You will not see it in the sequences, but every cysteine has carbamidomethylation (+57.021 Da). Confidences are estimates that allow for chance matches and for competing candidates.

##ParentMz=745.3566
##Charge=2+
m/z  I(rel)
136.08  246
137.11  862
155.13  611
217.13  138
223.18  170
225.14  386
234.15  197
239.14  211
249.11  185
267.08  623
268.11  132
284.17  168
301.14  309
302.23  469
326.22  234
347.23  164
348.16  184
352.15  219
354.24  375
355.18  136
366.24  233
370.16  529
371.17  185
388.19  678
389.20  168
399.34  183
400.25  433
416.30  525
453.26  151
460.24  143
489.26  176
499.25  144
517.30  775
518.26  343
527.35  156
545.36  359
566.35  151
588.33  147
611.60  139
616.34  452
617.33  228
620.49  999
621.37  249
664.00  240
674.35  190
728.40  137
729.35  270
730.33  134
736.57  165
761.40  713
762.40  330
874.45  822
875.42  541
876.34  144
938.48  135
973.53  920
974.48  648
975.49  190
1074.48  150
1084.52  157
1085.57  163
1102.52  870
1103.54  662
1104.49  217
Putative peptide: YSHEVLSEENFK(+8)
Chance of being right: 0.99
PTMs: a heavy SILAC label on K12; Molecular formula: C60[13C]6H96N14[15N]2O23; Theoretical neutral mass: 1488.6976 Da; Share of listed intensity explained: 72%; Bonds covered: 11 of 11; Organism: Homo sapiens; Stretches of unproven order: none
Marked peaks: y1-H2O at 137.11; y1 at 155.13; a2 at 223.18; y2-H2O at 284.17; y2 at 302.23; b3-H2O at 370.16; b3-H2O iso1 at 371.17; b3 at 388.19; b3 iso1 at 389.20; y3-NH3 at 399.34; y3 at 416.30; a4 at 489.26; b4-H2O at 499.25; b4 at 517.30; b4 iso1 at 518.26; y4-H2O at 527.35; y4 at 545.36; a5 at 588.33; b5 at 616.34; b5 iso1 at 617.33; y10^2 at 620.49; y11^2 at 664.00; y5 at 674.35; b6 at 729.35; b6 iso1 at 730.33; prec-H2O^2 at 736.57; y6 at 761.40; y6 iso1 at 762.40; y7 at 874.45; y7 iso1 at 875.42; y8 at 973.53; y8 iso1 at 974.48; b9 at 1074.48; y9-H2O at 1084.52; y9-NH3 at 1085.57; y9 at 1102.52; y9 iso1 at 1103.54

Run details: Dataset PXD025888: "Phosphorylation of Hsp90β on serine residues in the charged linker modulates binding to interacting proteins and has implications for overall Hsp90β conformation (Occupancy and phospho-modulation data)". Biological source: Homo sapiens. The spectra were recorded on Orbitrap Fusion. Low-resolution MS/MS; allow 0.5 m/z on fragment masses.